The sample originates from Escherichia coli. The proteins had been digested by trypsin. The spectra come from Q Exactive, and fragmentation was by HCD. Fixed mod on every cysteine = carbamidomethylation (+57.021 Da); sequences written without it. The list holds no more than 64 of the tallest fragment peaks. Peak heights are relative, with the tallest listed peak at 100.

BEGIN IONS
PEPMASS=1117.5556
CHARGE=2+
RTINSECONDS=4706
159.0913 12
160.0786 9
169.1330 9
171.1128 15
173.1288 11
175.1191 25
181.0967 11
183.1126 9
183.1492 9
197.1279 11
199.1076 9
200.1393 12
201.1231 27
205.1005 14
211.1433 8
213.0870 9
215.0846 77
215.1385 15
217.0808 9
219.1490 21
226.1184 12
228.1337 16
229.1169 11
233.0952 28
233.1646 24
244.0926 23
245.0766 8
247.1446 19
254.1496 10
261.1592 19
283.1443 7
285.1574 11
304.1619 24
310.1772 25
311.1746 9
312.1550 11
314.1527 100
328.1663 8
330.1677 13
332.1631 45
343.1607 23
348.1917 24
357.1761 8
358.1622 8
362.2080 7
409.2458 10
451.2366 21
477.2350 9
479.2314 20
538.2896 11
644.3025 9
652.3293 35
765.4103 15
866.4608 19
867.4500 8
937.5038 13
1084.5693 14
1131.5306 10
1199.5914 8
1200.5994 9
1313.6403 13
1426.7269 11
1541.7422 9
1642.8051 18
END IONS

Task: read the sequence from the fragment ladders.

A precursor at m/z 1117.5556 with charge 2+ means a neutral mass of 2233.097 Da.

y ladder, read from the C-terminal end, beginning with water plus a proton (19.018):
y2 310.1772: +291.1594 = a mass that would fit K + Y
y3 409.2458: +99.0686 = V
y4 538.2896: +129.0438 = E
y5 652.3293: +114.0397 = N
y6 765.4103: +113.0810 = L/I
y7 866.4608: +101.0505 = T
y8 937.5038: +71.0430 = A
y9 1084.5693: +147.0655 = F
y10 1199.5914: +115.0221 = D
y11 1313.6403: +114.0489 = N
y12 1426.7269: +113.0866 = L/I
y13 1541.7422: +115.0153 = D
y14 1642.8051: +101.0629 = T
Between the last y ion and the whole peptide (MH+): 591.30 = a gap of unknown composition

b ladder as read from the N-terminus, with a proton (1.007) as the base:
b2 233.0952: +232.0879 = a mass that would fit M + T
b3 332.1631: +99.0679 = V
b4 479.2314: +147.0683 = F

Joining the ladders at b 479.2314 and y 1642.8051: 113.07 = L/I

Combined: {232.0879}VFLTDLNDFATLNEV{291.1594}. These steps give only the mass of each gap. I and L are not distinguished.

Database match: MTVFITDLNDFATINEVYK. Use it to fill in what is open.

232.0879 = MT (calculated 232.088)
291.1594 = YK (calculated 291.158)
Total: 2233.098 Da calculated, 2233.097 Da from the precursor.

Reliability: secure, 99%
Identified fragments: 173.1288 [int. TV-CO], 183.1126 [int. TV-H2O], 197.1279 [int. IT-H2O], 200.1393 [int. LN-CO], 201.1231 [int. TV], 205.1005 [a(2)+], 215.0846 [b(2)-H2O+], 215.1385 [int. IT], 217.0808 [int. TD], 219.1490 [int. VF-CO], 228.1337 [int. LN], 229.1169 [int. DL], 233.0952 [b(2)+], 233.1646 [int. FI-CO], 244.0926 [int. NE], 247.1446 [int. VF], 261.1592 [int. FI], 310.1772 [y(2)+], 312.1550 [int. ITD-H2O], 314.1527 [b(3)-H2O+], 330.1677 [int. ITD], 332.1631 [b(3)+], 343.1607 [int. DLN], 348.1917 [int. TVF], 357.1761 [int. INE], 362.2080 [int. FIT], 409.2458 [y(3)+], 451.2366 [a(4)+], 477.2350 [int. FITD], 479.2314 [b(4)+], 538.2896 [y(4)+], 652.3293 [y(5)+], 765.4103 [y(6)+], 866.4608 [y(7)+], 937.5038 [y(8)+], 1084.5693 [y(9)+], 1199.5914 [y(10)+], 1200.5994 [y(10)+ isotope], 1313.6403 [y(11)+], 1426.7269 [y(12)+], 1541.7422 [y(13)+], 1642.8051 [y(14)+]